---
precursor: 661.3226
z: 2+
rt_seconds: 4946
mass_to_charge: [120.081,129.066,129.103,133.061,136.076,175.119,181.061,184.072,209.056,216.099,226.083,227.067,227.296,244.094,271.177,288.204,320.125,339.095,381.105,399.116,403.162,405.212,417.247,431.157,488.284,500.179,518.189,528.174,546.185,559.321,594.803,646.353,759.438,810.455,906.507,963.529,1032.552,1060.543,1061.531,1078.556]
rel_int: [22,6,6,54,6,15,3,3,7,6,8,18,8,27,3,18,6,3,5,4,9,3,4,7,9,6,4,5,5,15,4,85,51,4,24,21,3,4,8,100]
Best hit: DQN[Deamidated]GFISAAELR (99%)
Formula: C56H88N16O21
Calculated monoisotopic mass: 1320.6310 Da
Backbone bonds with an ion: 10 of 11
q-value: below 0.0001
Observed mass: 1320.631 Da
Explained peaks: 175.119 y1 +R, 288.204 y2 +L, 417.247 y3 +E, 488.284 y4 +A, 559.321 y5 +A, 646.353 y6 +S, 759.438 y7 +I, 906.507 y8 +F, 963.529 y9 +G, 1078.556 y10 +N[Deamidated], 244.094 b2 +DQ, 271.177 y2-NH3, 1060.543 y10-H2O, 1061.531 y10-NH3, 594.803 y11-H2O^2+, 226.083 b2-H2O, 227.067 b2-NH3, 399.116 b4-NH3, 546.185 b5-NH3, 216.099 a2, 320.125 N[Deamidated]GF internal, 405.212 GFIS internal, 120.081 imm F

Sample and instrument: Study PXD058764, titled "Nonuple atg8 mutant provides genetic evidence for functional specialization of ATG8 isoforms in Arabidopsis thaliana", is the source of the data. The sample was sourced from Arabidopsis thaliana. The sample: strain: Col-0; material: seedlings, 7-day-old; extract: streptavidin pull-down of biotinylated proteins, on-bead trypsin digest. enzyme=trypsin. Fragmentation by HCD; spectra measured on Orbitrap Exploris 480.